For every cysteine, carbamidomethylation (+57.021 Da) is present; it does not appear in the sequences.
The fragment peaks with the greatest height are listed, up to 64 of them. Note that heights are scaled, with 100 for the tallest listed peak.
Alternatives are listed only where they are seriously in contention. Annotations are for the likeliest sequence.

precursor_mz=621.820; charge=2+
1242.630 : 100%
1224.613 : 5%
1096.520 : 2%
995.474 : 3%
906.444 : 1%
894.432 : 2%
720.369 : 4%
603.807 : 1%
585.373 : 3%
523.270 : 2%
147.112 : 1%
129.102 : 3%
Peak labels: 147.112 y1 +K | 523.270 y5 | 720.369 b6 | 894.432 b8 +SS | 995.474 b9 +T | 1096.520 b10 +T | 129.102 y1-18 | 1242.630 p
Putative IDs: {"RLFTSDSSTTK": "probable, 90%"}
Mods: none | Calculated monoisotopic mass: 1241.6252 Da | Intensity explained: 92% | Backbone bonds with an ion: 4 of 10 | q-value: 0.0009 | From protein: Cell division cycle protein 27 homolog (CDC27, P30260) | Measured neutral mass: 1241.625 Da

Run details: The sample was obtained from Homo sapiens. Protease digestion: not performed. Note that the instrument was Orbitrap Fusion Lumos.